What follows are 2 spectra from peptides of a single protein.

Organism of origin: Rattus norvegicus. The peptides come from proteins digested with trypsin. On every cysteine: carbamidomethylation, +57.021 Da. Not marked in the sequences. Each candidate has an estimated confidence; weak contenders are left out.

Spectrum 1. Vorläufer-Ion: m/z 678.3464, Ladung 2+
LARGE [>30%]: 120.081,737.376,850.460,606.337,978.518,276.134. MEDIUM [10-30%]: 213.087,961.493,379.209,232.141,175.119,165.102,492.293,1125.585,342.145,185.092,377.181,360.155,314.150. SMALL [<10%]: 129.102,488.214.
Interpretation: ETFQLMNLFGR (confidence 90%)
What each peak is: {"120.081": "imm. F", "175.119": "y1", "213.087": "b2-H2O", "232.141": "y2", "276.134": "internal-FQ", "360.155": "b3-H2O", "377.181": "internal-TFQ", "379.209": "y3", "488.214": "b4-H2O", "492.293": "y4", "606.337": "y5", "737.376": "y6", "850.460": "y7", "961.493": "y8-NH3", "978.518": "y8", "1125.585": "y9"}

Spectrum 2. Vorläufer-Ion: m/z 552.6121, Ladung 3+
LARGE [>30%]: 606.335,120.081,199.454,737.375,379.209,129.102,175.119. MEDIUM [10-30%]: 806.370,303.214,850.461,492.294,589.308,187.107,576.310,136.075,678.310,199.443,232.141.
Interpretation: KDGETFQLMNLFGR (confidence 99%)
What each peak is: {"120.081": "imm. F", "175.119": "y1", "232.141": "y2", "379.209": "y3", "492.294": "y4", "589.308": "y5-NH3", "606.335": "y5", "678.310": "b6", "737.375": "y6", "806.370": "b7", "850.461": "y7"}

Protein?
Alpha-2u globulin (Mup5, Q9JJI2).

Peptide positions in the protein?
KDGETFQLMNLFGR (128-141), ETFQLMNLFGR (131-141).

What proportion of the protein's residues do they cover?
That is 14 of 181 residues, so 8%.